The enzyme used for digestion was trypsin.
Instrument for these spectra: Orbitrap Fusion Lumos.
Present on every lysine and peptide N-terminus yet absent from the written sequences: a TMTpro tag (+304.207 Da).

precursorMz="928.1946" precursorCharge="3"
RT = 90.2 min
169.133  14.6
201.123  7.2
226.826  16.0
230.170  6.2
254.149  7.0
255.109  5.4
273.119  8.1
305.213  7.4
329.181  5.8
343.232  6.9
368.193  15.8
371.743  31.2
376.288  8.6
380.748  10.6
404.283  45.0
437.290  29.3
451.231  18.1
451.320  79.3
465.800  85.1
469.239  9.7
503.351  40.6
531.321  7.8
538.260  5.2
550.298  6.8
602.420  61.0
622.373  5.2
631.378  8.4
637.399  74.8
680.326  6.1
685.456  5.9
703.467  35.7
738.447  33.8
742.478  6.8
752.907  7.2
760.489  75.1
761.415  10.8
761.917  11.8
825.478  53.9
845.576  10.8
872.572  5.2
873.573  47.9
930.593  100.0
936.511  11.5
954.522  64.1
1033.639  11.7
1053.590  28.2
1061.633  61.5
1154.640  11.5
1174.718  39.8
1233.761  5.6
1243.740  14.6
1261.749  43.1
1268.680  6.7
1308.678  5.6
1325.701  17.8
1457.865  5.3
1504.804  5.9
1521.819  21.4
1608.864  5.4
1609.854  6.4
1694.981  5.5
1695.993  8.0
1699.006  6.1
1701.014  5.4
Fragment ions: y1 (451.320) | y2 (637.399) | y3 (738.447) | y4 (825.478) | y5 (954.522) | y6 (1053.590) | y7 (1154.640) | y8 (1268.680) | y9 (1325.701) | y11 (1521.819) | y11^2 (761.415) | y12 (1608.864) | b1 (404.283) | b2 (503.351) | b3 (602.420) | b4 (703.467) | b5 (760.489) | b6 (873.573) | b7 (930.593) | b8 (1061.633) | b9 (1174.718) | b10 (1261.749) | b12 (1457.865) | y5-H2O (936.511) | y9-NH3 (1308.678) | y11-NH3 (1504.804) | y11-NH3^2 (752.907) | b4-H2O (685.456) | b5-H2O (742.478) | b10-H2O (1243.740) | a1 (376.288) | a6 (845.576) | a8 (1033.639) | a10 (1233.761) | int VT (201.123) | int PVG (254.149) | int GNT-H2O (255.109) | int GNT (273.119) | int TGLG (329.181) | int PVGN (368.193) | int PVGNT (469.239) | intact tag (305.213) | y11^2+i (761.917) | y12+i (1609.854)
Proposed peptide: VVVTGLGMLSPVGNTVESTWK
How sure: 0.99
Chemical formula: C113[13C]14H210N26[15N]4O36S; Monoisotopic mass: 2781.5596 Da; Explained intensity: 80%; Bond coverage: 19 of 20; Neutral mass: 2781.562 Da; Order not fixed by the main ion series: P11-V12